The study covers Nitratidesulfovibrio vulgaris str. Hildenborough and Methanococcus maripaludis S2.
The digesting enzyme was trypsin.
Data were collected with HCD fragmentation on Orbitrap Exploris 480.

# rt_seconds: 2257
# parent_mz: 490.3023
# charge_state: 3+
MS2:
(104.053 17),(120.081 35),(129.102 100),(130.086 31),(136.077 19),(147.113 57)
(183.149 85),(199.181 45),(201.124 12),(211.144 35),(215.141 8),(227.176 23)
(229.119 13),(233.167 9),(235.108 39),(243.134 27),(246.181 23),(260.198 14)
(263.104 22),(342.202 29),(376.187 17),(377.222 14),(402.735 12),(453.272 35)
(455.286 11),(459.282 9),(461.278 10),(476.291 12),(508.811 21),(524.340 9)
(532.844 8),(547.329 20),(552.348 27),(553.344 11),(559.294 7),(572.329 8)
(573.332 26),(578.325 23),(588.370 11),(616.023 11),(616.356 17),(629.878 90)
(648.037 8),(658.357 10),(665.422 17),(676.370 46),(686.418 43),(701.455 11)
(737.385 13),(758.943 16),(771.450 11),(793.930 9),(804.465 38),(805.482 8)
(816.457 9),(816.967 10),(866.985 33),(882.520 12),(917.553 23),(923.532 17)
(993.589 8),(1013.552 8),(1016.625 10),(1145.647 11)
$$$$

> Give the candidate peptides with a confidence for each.
PILEVLKEAVMVK, probability 99%

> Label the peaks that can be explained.
- imm M, 104.053
- y1-H2O, 129.102
- y1-NH3, 130.086
- y1, 147.113
- a2, 183.149
- IL-CO internal, 199.181
- EV-CO internal, 201.124
- b2, 211.144
- LE-CO internal, 215.141
- IL internal, 227.176
- EV internal, 229.119
- LE internal, 243.134
- y2, 246.181
- LEV internal, 342.202
- y3, 377.222
- y7(2+), 402.735
- b4, 453.272
- ILEV internal, 455.286
- y8(2+), 459.282
- y4, 476.291
- y9(2+), 508.811
- y5, 547.329
- b5, 552.348
- y10(2+), 573.332
- y11(2+), 629.878
- y6-H2O, 658.357
- b6, 665.422
- y6, 676.370
- y12(2+), 686.418
- y7, 804.465
- y8, 917.553
- b9, 993.589
- y9, 1016.625
- y10, 1145.647

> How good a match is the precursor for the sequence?
A theoretical m/z of 490.2984 puts the error at +7.9 ppm.